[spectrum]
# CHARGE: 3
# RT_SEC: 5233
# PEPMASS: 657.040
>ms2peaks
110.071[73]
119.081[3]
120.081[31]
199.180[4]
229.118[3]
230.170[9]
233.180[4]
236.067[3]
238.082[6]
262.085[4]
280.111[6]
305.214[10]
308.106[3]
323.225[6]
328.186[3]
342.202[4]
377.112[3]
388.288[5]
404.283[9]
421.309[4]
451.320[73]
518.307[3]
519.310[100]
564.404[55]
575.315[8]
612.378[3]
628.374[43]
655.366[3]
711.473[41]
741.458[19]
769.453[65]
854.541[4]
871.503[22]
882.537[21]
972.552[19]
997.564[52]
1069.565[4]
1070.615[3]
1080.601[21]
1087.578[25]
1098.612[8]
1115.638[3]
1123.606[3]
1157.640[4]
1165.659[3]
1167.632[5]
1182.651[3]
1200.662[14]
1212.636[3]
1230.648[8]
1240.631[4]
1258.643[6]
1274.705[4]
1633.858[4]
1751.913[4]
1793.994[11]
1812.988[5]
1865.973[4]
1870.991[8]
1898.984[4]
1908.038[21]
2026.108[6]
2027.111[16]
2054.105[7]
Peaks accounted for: H immonium at 110.07; F immonium at 120.08; internal-ID at 229.12; internal-TC(+57.02) at 262.09; internal-C(+57.02)F-CO at 280.11; whole tag at 305.21; internal-C(+57.02)F at 308.11; internal-IID at 342.20; internal-DTC(+57.02) at 377.11; b1+ at 404.28; y1+ at 451.32; b2+ at 519.31; y2+ at 564.40; a3+ at 628.37; y3+ at 711.47; a4+ at 741.46; b4+ at 769.45; a5+ at 854.54; y4+ at 871.50; b5+ at 882.54; y5+ at 972.55; b6+ at 997.56; y6-H2O+ at 1069.57; a7+ at 1070.62; b7-H2O+ at 1080.60; y6+ at 1087.58; b7+ at 1098.61; y7-H2O+ at 1182.65; y7+ at 1200.66; a8+ at 1230.65; b8-H2O+ at 1240.63; b8+ at 1258.64
Candidate: (+304.21)-VDHIIDTC(+57.02)FLK(+304.21) (secure, 99%)
Mods: a TMTpro tag on the N-terminus, carbamidomethylation on C8 and a TMTpro tag on K11
Formula: C77[13C]14H147N17[15N]4O24S
Calculated monoisotopic mass: 1968.1000 Da
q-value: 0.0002
Protein's organism: Rattus norvegicus
Observed mass: 1968.098 Da
Order not fixed by the main ion series: H3-I4

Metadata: The specimen is from Rattus norvegicus. Experimental condition: material: hippocampus; time: young adult (8 weeks old at start); tmt mix: ethanol gavage and water gavage rats; fraction: 8. Peptides were generated by digestion with trypsin. Measurements were performed with Q Exactive HF as the instrument.